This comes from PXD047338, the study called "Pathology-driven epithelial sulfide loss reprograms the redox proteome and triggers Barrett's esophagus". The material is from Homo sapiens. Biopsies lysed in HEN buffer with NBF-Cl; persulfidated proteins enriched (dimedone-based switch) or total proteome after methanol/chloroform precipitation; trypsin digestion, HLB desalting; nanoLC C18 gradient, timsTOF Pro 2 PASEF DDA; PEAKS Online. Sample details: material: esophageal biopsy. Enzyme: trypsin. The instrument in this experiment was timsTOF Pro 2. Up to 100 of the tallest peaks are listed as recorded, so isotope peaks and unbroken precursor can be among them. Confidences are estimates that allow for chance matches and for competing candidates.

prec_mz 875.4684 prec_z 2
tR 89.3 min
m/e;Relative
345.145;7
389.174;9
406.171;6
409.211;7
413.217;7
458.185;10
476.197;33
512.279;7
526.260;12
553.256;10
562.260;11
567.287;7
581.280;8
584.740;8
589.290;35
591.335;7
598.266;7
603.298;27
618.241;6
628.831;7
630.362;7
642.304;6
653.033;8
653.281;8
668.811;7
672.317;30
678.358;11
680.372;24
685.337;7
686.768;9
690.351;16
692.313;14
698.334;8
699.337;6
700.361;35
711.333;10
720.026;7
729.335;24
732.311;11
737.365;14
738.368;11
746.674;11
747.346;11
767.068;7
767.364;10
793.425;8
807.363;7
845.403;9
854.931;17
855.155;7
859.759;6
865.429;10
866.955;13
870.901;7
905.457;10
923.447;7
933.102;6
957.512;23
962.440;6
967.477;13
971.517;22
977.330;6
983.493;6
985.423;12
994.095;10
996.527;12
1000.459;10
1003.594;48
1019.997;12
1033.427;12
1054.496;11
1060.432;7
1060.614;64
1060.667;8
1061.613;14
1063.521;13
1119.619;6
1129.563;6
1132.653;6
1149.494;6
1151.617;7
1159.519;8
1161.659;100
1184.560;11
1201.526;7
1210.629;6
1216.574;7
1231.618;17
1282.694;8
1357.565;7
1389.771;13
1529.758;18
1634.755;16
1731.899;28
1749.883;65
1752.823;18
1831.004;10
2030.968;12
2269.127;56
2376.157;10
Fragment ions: 567.287 = y4, 680.372 = y5, 1003.594 = y8, 1060.614 = y9, 1161.659 = y10, 1389.771 = y12, 476.197 = b5, 747.346 = b8, 458.185 = b5-H2O, 672.317 = b7-H2O, 729.335 = b8-H2O, 866.955 = prec-NH3²⁺, 1061.613 = y9+i
Possible peptides:
* STATDITGPIILQTYR [strong, 90%]
Formula: C77H128N20O26
Calculated monoisotopic mass: 1748.9309 Da
Precursor error: -4.9 ppm
Share of listed intensity explained: 28%
Bond coverage: 7 of 15
Order not shown by the fragments: S1-T4, P9-I11, Q13-R16